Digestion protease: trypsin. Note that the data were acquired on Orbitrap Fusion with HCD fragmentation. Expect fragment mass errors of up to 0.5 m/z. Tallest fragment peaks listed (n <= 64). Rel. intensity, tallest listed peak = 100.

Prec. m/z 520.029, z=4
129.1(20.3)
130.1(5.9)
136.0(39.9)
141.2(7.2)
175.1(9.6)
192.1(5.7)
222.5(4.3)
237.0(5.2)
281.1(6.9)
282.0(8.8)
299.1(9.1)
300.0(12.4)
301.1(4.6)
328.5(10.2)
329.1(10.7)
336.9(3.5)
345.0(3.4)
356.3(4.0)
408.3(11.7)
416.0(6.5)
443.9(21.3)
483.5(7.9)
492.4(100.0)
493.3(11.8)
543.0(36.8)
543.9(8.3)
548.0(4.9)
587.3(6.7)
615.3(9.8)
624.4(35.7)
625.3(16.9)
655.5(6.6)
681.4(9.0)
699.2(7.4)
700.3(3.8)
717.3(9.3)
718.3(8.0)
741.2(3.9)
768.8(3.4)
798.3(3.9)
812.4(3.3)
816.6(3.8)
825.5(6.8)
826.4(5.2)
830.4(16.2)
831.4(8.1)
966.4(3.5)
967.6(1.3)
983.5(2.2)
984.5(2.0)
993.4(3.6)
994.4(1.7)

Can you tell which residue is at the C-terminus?
Arginine, i.e. R.

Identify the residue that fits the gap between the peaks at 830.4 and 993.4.
It works out to 163.0, which fits tyrosine (Y) (residue mass 163.1).

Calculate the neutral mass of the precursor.
2076.087 Da, from (m/z − 1.00728) × 4.

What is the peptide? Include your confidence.
LGEKDSSLYTPALEELRR, 0.99

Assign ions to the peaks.
immonium Y = 136.0, y1 = 175.1, b3-H2O = 282.0, b3 = 300.0, y6^2 = 408.3, y7^2 = 443.9, y8^2 = 492.4, y9^2 = 543.0, y10-H2O^2 = 615.3, y10^2 = 624.4, b7-H2O = 699.2, b7 = 717.3, y6-NH3 = 798.3, b8-H2O = 812.4, y14^2 = 825.5, b8 = 830.4, b8 isotope = 831.4, y8-NH3 = 966.4, y8-NH3 isotope = 967.6, y8 = 983.5, b9 = 993.4, b9 isotope = 994.4

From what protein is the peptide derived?
26S proteasome non-ATPase regulatory subunit 2 (XELAEV_18027426mg, A0A974HKA0), residues 58 to 75 (other genes whose proteins hold it: 2).